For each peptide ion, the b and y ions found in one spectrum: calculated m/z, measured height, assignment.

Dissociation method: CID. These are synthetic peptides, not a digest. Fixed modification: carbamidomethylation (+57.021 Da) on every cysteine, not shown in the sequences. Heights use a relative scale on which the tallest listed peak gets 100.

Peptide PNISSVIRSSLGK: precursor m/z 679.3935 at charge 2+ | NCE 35
[204.134, 6%] y(2), [212.103, 30%] b(2), [317.218, 12%] y(3), [324.195, 3%] y(6)^2+, [325.187, 28%] b(3), [404.250, 12%] y(4), [412.219, 16%] b(4), [430.272, 8%] y(8)^2+,
[434.256, 2%] b(8)^2+, [473.788, 6%] y(9)^2+, [491.282, 20%] y(5), [499.251, 28%] b(5), [517.304, 6%] y(10)^2+, [521.288, 5%] b(10)^2+, [573.846, 52%] y(11)^2+, [577.830, 2%] b(11)^2+,
[598.320, 45%] b(6), [606.341, 28%] b(12)^2+, [630.867, 52%] y(12)^2+, [647.383, 87%] y(6), [711.404, 7%] b(7), [760.468, 65%] y(7), [859.536, 59%] y(8), [867.505, 35%] b(8),
[946.568, 66%] y(9), [954.537, 8%] b(9), [1033.600, 100%] y(10), [1041.569, 21%] b(10), [1146.684, 34%] y(11), [1154.653, 50%] b(11), [1211.674, 22%] b(12), [1260.727, 3%] y(12)

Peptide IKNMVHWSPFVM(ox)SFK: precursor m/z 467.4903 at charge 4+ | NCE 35
[147.113, 1%] y(1), [191.110, 1%] y(3)^2+, [242.186, 1%] b(2), [244.138, 1%] b(4)^2+, [264.628, 4%] y(4)^2+, [294.181, 2%] y(2), [314.162, 9%] y(5)^2+, [332.841, 1%] b(8)^3+,
[356.229, 23%] b(3), [362.202, 1%] b(6)^2+, [365.192, 4%] b(9)^3+, [381.213, 9%] y(3), [414.215, 6%] b(10)^3+, [427.874, 1%] y(10)^3+, [436.223, 2%] y(7)^2+, [447.238, 16%] b(11)^3+,
[455.242, 5%] b(7)^2+, [460.897, 10%] y(11)^3+, [487.270, 1%] b(4), [496.249, 15%] b(12)^3+, [498.758, 12%] b(8)^2+, [504.577, 1%] y(12)^3+, [525.260, 3%] b(13)^3+, [528.249, 40%] y(4),
[542.592, 4%] y(13)^3+, [547.284, 37%] b(9)^2+, [574.283, 1%] b(14)^3+, [585.290, 1%] y(14)^3+, [586.338, 1%] b(5), [620.818, 100%] b(10)^2+, [627.317, 24%] y(5), [641.308, 1%] y(10)^2+,
[670.353, 16%] b(11)^2+, [723.397, 1%] b(6), [743.870, 1%] b(12)^2+, [756.362, 1%] y(12)^2+, [774.385, 1%] y(6), [787.386, 1%] b(13)^2+, [813.384, 1%] y(13)^2+, [871.438, 1%] y(7),
[877.431, 1%] y(14)^2+, [958.470, 1%] y(8)

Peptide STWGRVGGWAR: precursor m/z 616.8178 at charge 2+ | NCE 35
[175.119, 8%] y(1), [189.087, 3%] b(2), [246.156, 7%] y(2), [323.177, 2%] y(6)^2+, [344.182, 1%] b(6)^2+, [375.166, 4%] b(3), [401.204, 7%] b(8)^2+, [401.228, 7%] y(7)^2+,
[429.738, 16%] y(8)^2+, [432.188, 9%] b(4), [432.235, 9%] y(3), [489.257, 23%] y(4), [494.243, 6%] b(9)^2+, [522.778, 32%] y(9)^2+, [529.762, 14%] b(10)^2+, [546.278, 85%] y(5),
[573.302, 19%] y(10)^2+, [588.289, 66%] b(5), [645.347, 100%] y(6), [687.357, 14%] b(6), [744.379, 17%] b(7), [801.400, 15%] b(8), [801.448, 15%] y(7), [858.469, 4%] y(8),
[987.480, 32%] b(9), [1044.549, 2%] y(9), [1058.517, 85%] b(10)

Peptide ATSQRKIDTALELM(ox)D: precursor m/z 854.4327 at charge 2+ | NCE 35
[281.080, 13%] y(2), [388.183, 1%] b(4), [393.235, 1%] b(7)^2+, [394.164, 27%] y(3), [501.272, 1%] b(9)^2+, [523.207, 8%] y(4), [536.791, 4%] b(10)^2+, [544.284, 10%] b(5),
[593.333, 24%] b(11)^2+, [636.291, 22%] y(5), [657.854, 40%] b(12)^2+, [660.845, 3%] y(11)^2+, [672.379, 18%] b(6), [707.328, 15%] y(6), [714.396, 68%] b(13)^2+, [768.390, 14%] y(13)^2+,
[785.463, 45%] b(7), [787.914, 49%] b(14)^2+, [808.376, 36%] y(7), [900.490, 100%] b(8), [923.403, 6%] y(8), [1001.537, 18%] b(9), [1036.487, 4%] y(9), [1072.575, 38%] b(10),
[1164.582, 6%] y(10), [1185.659, 66%] b(11), [1314.701, 61%] b(12), [1320.683, 2%] y(11), [1427.785, 21%] b(13), [1535.773, 1%] y(13)

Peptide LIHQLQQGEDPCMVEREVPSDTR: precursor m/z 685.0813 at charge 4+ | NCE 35
[196.100, 1%] y(3)^2+, [227.175, 3%] b(2), [276.167, 19%] y(2), [288.143, 9%] y(5)^2+, [303.192, 2%] b(5)^2+, [364.234, 2%] b(3), [367.221, 6%] b(6)^2+, [391.194, 1%] y(3),
[396.539, 3%] y(10)^3+, [402.198, 1%] y(7)^2+, [431.251, 11%] b(7)^2+, [440.219, 1%] y(11)^3+, [459.761, 6%] b(8)^2+, [478.226, 4%] y(4), [480.249, 4%] y(8)^2+, [492.293, 5%] b(4),
[493.562, 3%] y(12)^3+, [524.283, 17%] b(9)^2+, [525.913, 59%] y(13)^3+, [544.770, 5%] y(9)^2+, [564.256, 15%] y(14)^3+, [575.278, 77%] y(5), [581.796, 53%] b(10)^2+, [594.304, 8%] y(10)^2+,
[605.377, 19%] b(5), [607.270, 3%] y(15)^3+, [626.277, 3%] y(16)^3+, [630.323, 3%] b(11)^2+, [659.825, 6%] y(11)^2+, [674.347, 5%] y(6), [688.659, 1%] b(17)^3+, [710.338, 3%] b(12)^2+,
[711.649, 3%] y(18)^3+, [721.682, 15%] b(18)^3+, [733.436, 22%] b(6), [739.840, 8%] y(12)^2+, [749.344, 1%] y(19)^3+, [775.858, 2%] b(13)^2+, [783.044, 2%] b(20)^3+, [788.366, 100%] y(13)^2+,
[803.389, 2%] y(7), [821.386, 11%] b(21)^3+, [825.392, 10%] b(14)^2+, [837.717, 9%] y(21)^3+, [845.880, 66%] y(14)^2+, [855.069, 2%] b(22)^3+, [861.494, 14%] b(7), [875.411, 3%] y(22)^3+,
[889.914, 4%] b(15)^2+, [910.401, 21%] y(15)^2+, [918.516, 7%] b(8), [938.912, 49%] y(16)^2+, [959.490, 2%] y(8), [1002.941, 25%] y(17)^2+, [1032.485, 22%] b(17)^2+, [1047.558, 5%] b(9),
[1066.970, 2%] y(18)^2+, [1082.020, 31%] b(18)^2+, [1123.512, 1%] y(19)^2+, [1130.546, 1%] b(19)^2+, [1162.585, 17%] b(10), [1231.576, 1%] b(21)^2+, [1256.071, 1%] y(21)^2+

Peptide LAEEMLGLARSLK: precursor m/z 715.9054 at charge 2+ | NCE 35
[260.197, 5%] y(2), [314.171, 7%] b(3), [344.229, 1%] y(6)^2+, [347.229, 8%] y(3), [429.282, 5%] y(8)^2+, [443.214, 12%] b(4), [494.802, 9%] y(9)^2+, [503.330, 25%] y(4),
[559.324, 22%] y(10)^2+, [574.254, 62%] b(5), [574.367, 62%] y(5), [586.311, 18%] b(11)^2+, [623.845, 62%] y(11)^2+, [659.363, 27%] y(12)^2+, [687.338, 60%] b(6), [687.451, 60%] y(6),
[744.360, 100%] b(7), [744.473, 100%] y(7), [857.444, 67%] b(8), [857.557, 67%] y(8), [928.481, 20%] b(9), [988.597, 32%] y(9), [1084.582, 13%] b(10), [1117.640, 14%] y(10),
[1171.614, 16%] b(11), [1246.682, 8%] y(11), [1284.698, 39%] b(12)

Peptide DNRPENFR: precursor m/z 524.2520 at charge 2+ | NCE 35
[175.119, 2%] y(1), [230.077, 1%] b(2), [242.119, 1%] b(4)^2+, [283.140, 1%] y(4)^2+, [322.187, 1%] y(2), [331.666, 1%] y(5)^2+, [386.178, 2%] b(3), [409.717, 3%] y(6)^2+,
[436.230, 3%] y(3), [437.196, 1%] b(7)^2+, [466.738, 100%] y(7)^2+, [483.231, 1%] b(4), [565.273, 1%] y(4), [612.274, 2%] b(5), [662.326, 8%] y(5), [726.317, 1%] b(6),
[818.427, 1%] y(6), [873.385, 2%] b(7), [932.470, 1%] y(7)

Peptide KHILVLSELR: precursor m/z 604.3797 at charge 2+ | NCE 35
[175.119, 1%] y(1), [266.161, 4%] b(2), [288.203, 12%] y(2), [296.202, 1%] b(5)^2+, [309.184, 1%] y(5)^2+, [379.245, 6%] b(3), [396.261, 1%] b(7)^2+, [415.261, 1%] y(7)^2+,
[417.246, 2%] y(3), [492.329, 5%] b(4), [504.278, 6%] y(4), [517.324, 1%] b(9)^2+, [540.332, 100%] y(9)^2+, [591.398, 7%] b(5), [617.362, 9%] y(5), [704.482, 4%] b(6),
[716.430, 10%] y(6), [791.514, 2%] b(7), [829.514, 28%] y(7), [920.556, 12%] b(8), [942.598, 23%] y(8), [1033.641, 2%] b(9), [1079.657, 8%] y(9)